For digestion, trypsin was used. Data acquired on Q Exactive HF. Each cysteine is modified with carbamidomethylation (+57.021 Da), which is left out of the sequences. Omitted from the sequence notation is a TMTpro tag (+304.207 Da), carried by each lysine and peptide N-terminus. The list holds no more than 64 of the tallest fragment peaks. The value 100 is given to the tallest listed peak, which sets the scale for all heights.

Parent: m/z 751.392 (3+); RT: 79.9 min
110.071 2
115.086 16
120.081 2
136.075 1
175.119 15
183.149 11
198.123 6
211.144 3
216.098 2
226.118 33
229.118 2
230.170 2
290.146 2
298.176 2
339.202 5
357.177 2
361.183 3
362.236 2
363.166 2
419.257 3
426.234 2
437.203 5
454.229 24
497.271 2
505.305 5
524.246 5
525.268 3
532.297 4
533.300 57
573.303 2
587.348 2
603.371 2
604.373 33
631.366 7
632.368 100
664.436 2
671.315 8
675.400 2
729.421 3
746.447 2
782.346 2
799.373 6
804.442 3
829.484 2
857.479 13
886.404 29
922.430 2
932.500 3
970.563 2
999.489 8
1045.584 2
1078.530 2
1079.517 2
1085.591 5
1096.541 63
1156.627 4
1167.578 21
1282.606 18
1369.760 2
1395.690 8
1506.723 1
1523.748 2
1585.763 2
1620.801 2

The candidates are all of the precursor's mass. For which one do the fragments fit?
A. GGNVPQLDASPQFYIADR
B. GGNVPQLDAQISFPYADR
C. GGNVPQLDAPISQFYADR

C, i.e. GGNVPQLDAPISQFYADR. b and y ions matched in the spectrum: 18 for A, 19 for B and 23 for C.

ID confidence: 99%
Assigned peaks:
| m/z | ion |
|---|---|
| 632.368 | b(4) |
| 1096.541 | y(9) |
| 533.300 | b(3) |
| 226.118 | int PQ |
| 604.373 | a(4) |
| 886.404 | y(7) |
| 454.229 | int PQLD |
| 1167.578 | y(10) |
| 1282.606 | y(11) |
| 175.119 | y(1) |
| 857.479 | b(6) |
| 183.149 | int PI-CO |
| 999.489 | y(8) |
| 1395.690 | y(12) |
| 671.315 | y(5) |
| 198.123 | int PQ-CO |
| 799.373 | y(6) |
| 1085.591 | b(8) |
| 505.305 | a(3) |
| 339.202 | int PQL |
| 524.246 | y(4) |
| 1156.627 | b(9) |
| 361.183 | y(3) |
| 211.144 | int PI |
| 419.257 | b(2) |
| 729.421 | b(5) |
| 525.268 | int PQLDA |
| 229.118 | int LD |
| 1079.517 | y(9)-NH3 |
| 829.484 | a(6) |
| 1078.530 | y(9)-H2O |
| 120.081 | imm. F |
| 426.234 | int PISQ |
| 298.176 | int PIS |
| 970.563 | b(7) |
| 362.236 | b(1) |
| 216.098 | int SQ |
| 357.177 | int QLD |
| 363.166 | int SQF |
| 290.146 | y(2) |
| 573.303 | int PISQF |
| 1620.801 | y(14) |
| 1523.748 | y(13) |
| 782.346 | y(6)-NH3 |
| 1506.723 | y(13)-NH3 |
| 136.075 | imm. Y |